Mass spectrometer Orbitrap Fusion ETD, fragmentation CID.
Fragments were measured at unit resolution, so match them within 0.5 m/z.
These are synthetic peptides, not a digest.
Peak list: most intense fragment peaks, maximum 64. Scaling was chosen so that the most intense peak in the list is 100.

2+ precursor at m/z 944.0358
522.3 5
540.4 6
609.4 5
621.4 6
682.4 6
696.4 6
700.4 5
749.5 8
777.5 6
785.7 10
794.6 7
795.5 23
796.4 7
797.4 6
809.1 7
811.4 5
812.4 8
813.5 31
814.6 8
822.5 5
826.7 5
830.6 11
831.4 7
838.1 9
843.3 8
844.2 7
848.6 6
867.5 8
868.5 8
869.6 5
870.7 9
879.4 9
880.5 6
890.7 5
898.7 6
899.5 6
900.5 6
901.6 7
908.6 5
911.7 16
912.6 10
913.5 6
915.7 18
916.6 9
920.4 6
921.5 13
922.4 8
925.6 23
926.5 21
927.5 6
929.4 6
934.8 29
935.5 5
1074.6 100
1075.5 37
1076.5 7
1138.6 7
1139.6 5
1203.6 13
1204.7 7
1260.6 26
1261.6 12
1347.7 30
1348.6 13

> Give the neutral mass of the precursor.
From (m/z − 1.00728) × 2 we get 1886.057 Da.

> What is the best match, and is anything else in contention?
1) LVTLLSGEPEVQYVALR: 0.99

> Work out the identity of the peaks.
m/z 621.4: y5
m/z 749.5: y6
m/z 848.6: y7
m/z 1074.6: y9
m/z 1203.6: y10
m/z 1260.6: y11
m/z 1347.7: y12
m/z 838.1: y15++
m/z 540.4: b5
m/z 813.5: b8
m/z 1138.6: b11
m/z 522.3: b5-H2O
m/z 609.4: b6-H2O
m/z 795.5: b8-H2O
m/z 796.4: b8-H2O iso1
m/z 814.6: b8 iso1
m/z 1075.5: y9 iso1
m/z 1139.6: b11 iso1
m/z 1204.7: y10 iso1
m/z 1261.6: y11 iso1
m/z 1348.6: y12 iso1

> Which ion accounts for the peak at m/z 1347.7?
m/z 1347.7 is labelled y12, which refers to the last 12 residues (SGEPEVQYVALR), charge 1+.